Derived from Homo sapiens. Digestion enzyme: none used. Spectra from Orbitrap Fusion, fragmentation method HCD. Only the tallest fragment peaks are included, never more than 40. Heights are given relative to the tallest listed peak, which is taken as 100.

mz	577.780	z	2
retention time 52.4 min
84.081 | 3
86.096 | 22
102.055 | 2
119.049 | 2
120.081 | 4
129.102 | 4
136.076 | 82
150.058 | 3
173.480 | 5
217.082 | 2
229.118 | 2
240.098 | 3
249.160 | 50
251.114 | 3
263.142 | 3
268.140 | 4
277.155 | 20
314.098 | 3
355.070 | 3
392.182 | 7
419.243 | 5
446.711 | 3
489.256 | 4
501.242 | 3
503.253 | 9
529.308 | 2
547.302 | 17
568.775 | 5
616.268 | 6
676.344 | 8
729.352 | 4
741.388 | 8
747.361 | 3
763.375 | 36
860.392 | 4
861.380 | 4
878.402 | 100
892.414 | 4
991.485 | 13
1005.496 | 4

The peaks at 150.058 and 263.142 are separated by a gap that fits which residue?
The gap comes to 113.084. The residue that fits is leucine or isoleucine (L/I), residue mass 113.084.

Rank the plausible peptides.
YLDSEQRLM, 0.99

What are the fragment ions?
878.402 = y7 | 136.076 = immonium Y | 249.160 = a2 | 763.375 = y6 | 86.096 = immonium L/I | 277.155 = b2 | 547.302 = y4 | 991.485 = y8 | 503.253 = b8^2 | 676.344 = y5 | 392.182 = b3 | 419.243 = y3 | 568.775 = prec-18^2 | 860.392 = y7-18 | 892.414 = b7 | 1005.496 = b8 | 861.380 = y7-17 | 263.142 = y2 | 150.058 = y1 | 446.711 = b7^2 | 501.242 = internal SEQR | 229.118 = internal LD | 217.082 = internal SE | 102.055 = immonium E

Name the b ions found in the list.
b2, b3, b7 and b8.

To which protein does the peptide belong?
ATP-binding cassette sub-family E member 1 (ABCE1, P61221), residues 491 to 499.